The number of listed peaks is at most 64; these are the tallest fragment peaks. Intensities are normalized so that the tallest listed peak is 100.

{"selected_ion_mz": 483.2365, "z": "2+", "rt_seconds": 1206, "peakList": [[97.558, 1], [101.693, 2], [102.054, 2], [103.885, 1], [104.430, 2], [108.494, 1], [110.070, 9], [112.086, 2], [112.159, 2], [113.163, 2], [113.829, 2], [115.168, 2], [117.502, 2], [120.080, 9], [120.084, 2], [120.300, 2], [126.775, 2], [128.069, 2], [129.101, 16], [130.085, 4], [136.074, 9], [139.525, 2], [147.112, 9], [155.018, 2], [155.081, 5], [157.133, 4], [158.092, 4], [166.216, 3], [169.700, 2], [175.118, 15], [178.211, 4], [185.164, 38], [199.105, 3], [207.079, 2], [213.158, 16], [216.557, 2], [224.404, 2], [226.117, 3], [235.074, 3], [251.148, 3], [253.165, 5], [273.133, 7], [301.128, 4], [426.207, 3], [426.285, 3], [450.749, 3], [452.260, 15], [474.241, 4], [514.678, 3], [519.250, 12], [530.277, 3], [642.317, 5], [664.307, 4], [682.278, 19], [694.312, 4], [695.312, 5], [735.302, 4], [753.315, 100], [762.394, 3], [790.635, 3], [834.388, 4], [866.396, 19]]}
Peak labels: 175.118 is y1+ +R | 519.250 is y4+ +TNE | 682.278 is y5+ +M[+31.9898] | 753.315 is y6+ +A | 866.396 is y7+ +L | 213.158 is b2+ +VL | 158.092 is y1-NH3+ | 735.302 is y6-H2O+ | 185.164 is a2+ | 207.079 is int. AM[+31.9898]-CO | 235.074 is int. AM[+31.9898] | 102.054 is imm E | 112.086 is imm R-NH3
Best hit: VLAM[+31.9898]TNER
Confidence: 90%
Runners-up: none
Elemental formula: C38H68N12O15S
Mass error: -6.6 ppm
Share of listed intensity explained: 55%
Bond coverage: 5 of 7
Species: Flavobacterium johnsoniae
Measured neutral mass: 964.458 Da
Order not shown by the fragments: T5-E7

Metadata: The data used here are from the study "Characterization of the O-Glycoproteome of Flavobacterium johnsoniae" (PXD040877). Source organism: Flavobacterium johnsoniae UW101. Conditions of this sample: strain: UW101; material: soluble fraction; extract: SDS-PAGE gel bands, trypsin digest. Proteolysis was carried out with trypsin. Acquisition was done on Orbitrap Fusion Lumos.